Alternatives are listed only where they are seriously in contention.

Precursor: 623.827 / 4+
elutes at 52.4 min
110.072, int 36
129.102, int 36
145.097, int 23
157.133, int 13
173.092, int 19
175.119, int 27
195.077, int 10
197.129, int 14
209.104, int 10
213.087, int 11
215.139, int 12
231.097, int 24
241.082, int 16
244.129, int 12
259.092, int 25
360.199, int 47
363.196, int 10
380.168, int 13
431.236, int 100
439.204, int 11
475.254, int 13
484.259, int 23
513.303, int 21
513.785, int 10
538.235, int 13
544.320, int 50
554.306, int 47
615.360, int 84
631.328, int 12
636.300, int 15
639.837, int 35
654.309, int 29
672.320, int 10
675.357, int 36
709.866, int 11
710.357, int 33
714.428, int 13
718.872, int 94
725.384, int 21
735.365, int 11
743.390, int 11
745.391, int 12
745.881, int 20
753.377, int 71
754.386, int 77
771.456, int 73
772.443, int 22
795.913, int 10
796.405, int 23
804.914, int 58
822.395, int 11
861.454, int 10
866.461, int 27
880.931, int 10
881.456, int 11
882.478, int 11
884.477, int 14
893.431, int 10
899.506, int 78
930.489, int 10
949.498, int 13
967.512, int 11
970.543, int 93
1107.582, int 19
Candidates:
  EELDKGVITASAGNHAQGVALAGQR (0.99)
Modifications: none
Intensity explained: 83%
Backbone bonds with an ion: 18 of 24
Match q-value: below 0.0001
Protein match: Threonine dehydratase 2 biosynthetic, chloroplastic (TD2, P25306)
Residues the ladder does not order: L3-G6, G13-N14, G23-Q24
Peak assignments: 110.072 immonium H, 145.097 internal-TA-28, 173.092 internal-TA, 175.119 y1, 197.129 internal-IT-18, 209.104 internal-HA, 215.139 internal-IT, 231.097 a2, 241.082 b2-18, 244.129 internal-DK, 259.092 b2, 360.199 y3, 380.168 internal-AGNH, 431.236 y4, 484.259 b9-18^2+, 544.320 y5, 554.306 y11^2+, 615.360 y6, 631.328 y13-17^2+, 639.837 y13^2+, 654.309 b6-18, 672.320 b6, 675.357 y14^2+, 709.866 y15-18^2+, 710.357 y15-17^2+, 714.428 y7, 718.872 y15^2+, 745.881 y16-17^2+, 753.377 b7-18, 754.386 y16^2+, 771.456 y8, 795.913 y17-18^2+, 796.405 y17-17^2+, 804.914 y17^2+, 861.454 y18^2+, 866.461 b8-18, 880.931 b18-18^2+, 882.478 y9-17, 884.477 b8, 899.506 y9, 930.489 y20-18^2+, 967.512 b9-18, 970.543 y10

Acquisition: This one is from Solanum lycopersicum. Conditions of this sample: strain: Micro-Tom; material: stamens from 10 mm floral buds. Digestion: trypsin. MS instrument: Q Exactive.